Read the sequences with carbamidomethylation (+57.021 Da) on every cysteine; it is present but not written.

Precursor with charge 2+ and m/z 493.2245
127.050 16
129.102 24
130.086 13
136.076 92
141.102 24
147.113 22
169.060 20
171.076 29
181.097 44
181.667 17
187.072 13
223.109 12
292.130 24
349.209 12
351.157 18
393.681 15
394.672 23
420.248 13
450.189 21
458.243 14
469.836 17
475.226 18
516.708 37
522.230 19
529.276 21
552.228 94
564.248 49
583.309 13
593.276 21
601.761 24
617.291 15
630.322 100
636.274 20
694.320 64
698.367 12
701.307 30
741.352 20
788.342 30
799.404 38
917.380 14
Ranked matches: {"YQTAAEM[+15.9949]R": "90%"}
Theoretical neutral mass: 984.4335 Da; Error: +1.0 ppm; Bond coverage: 3 of 7; Neutral mass: 984.434 Da
Marked peaks: y6-CH4SO at 630.32 | imm Y at 136.08 | y6 at 694.32 | b2 at 292.13 | y5 at 593.28 | y5-CH4SO at 529.28 | y4 at 522.23

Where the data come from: Taxon: Mycobacterium tuberculosis H37Rv. Enzymatic digestion was performed using trypsin. Analysis was carried out on Orbitrap Eclipse.